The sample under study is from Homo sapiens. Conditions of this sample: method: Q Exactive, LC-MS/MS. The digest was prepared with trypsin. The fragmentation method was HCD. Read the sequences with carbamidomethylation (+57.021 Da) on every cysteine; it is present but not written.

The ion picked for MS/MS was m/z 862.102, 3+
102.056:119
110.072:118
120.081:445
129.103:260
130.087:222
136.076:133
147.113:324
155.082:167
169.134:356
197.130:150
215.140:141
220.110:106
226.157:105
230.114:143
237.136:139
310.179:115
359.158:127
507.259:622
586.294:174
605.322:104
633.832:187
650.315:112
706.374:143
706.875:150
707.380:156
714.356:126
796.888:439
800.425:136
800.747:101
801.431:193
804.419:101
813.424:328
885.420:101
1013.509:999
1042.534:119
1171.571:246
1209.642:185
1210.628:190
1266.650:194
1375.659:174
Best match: AN[+0.9840]SVRNAVTQEFGPVPDTARYYK
Probability: 0.60
Next best: ANSVRN[+0.9840]AVTQEFGPVPDTARYYK (0.30)
Source protein: Aconitate hydratase, mitochondrial (ACO2, Q99798)
Protein positions: 629-651
Organism: Homo sapiens
Observed mass: 2583.284 Da
Assigned peaks, taking the likeliest candidate:
* 1013.509 = y8
* 507.259 = y8++
* 120.081 = immonium F
* 169.134 = int PV-CO
* 813.424 = b8
* 147.113 = y1
* 129.103 = y1-H2O
* 1171.571 = b11
* 130.087 = y1-NH3
* 1266.650 = y11
* 801.431 = y6
* 633.832 = y11++
* 1209.642 = y10
* 1375.659 = b13
* 586.294 = b11++
* 155.082 = int GP
* 197.130 = int PV
* 230.114 = int TQ
* 136.076 = immonium Y
* 359.158 = int TQE
* 714.356 = b7
* 102.056 = immonium E
* 1042.534 = b10
* 310.179 = y2
* 605.322 = y10++